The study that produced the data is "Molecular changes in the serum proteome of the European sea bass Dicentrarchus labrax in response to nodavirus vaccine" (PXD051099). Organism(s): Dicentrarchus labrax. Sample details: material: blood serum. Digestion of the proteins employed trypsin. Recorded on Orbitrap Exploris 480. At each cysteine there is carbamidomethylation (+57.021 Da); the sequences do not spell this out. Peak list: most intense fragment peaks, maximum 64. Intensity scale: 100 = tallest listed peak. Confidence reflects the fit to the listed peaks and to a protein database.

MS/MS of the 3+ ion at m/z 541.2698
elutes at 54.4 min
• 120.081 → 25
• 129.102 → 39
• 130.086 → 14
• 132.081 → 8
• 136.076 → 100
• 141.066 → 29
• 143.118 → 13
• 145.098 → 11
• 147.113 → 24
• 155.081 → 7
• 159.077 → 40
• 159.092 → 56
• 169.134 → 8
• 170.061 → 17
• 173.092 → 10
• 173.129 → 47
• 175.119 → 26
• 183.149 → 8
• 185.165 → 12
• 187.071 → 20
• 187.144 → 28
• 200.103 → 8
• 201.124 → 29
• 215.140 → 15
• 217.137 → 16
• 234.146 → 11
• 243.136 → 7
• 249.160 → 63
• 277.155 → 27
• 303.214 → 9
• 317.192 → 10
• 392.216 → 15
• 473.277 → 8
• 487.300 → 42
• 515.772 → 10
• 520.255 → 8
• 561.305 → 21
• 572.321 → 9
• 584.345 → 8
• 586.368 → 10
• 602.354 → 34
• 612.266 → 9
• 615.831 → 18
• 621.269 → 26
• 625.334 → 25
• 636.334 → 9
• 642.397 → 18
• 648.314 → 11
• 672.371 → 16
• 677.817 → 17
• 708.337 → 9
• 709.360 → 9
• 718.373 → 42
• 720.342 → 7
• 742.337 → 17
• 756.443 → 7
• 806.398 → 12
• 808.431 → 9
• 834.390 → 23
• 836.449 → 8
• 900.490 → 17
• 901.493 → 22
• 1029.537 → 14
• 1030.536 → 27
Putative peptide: GEWQTRFDPLGTSK - 99%
PTMs: none | Calculated monoisotopic mass: 1620.7896 Da | Matched intensity: 26% | Protein: Serpin domain-containing protein (serpinf2a, A0A8C4DNB5) | Location: 223-236 | Species: Dicentrarchus labrax | Precursor neutral mass: 1620.788 Da
Ions assigned:
- imm. F, 120.081
- y1-H2O, 129.102
- y1-NH3, 130.086
- y1, 147.113
- a2, 159.077
- b2, 187.071
- y2, 234.146
- y4, 392.216
- int TRFD, 520.255
- y10++, 561.305
- y6-H2O, 584.345
- y6, 602.354
- y11++, 625.334
- y12++, 718.373
Probable second peptide in the scan: LYLSIEGSNPIEKR, 3+, precursor 540.30. Ions: y1 175.119, b2 277.155, y2 303.214, y5 642.397, y6 756.443, y8 900.490, y9 1029.537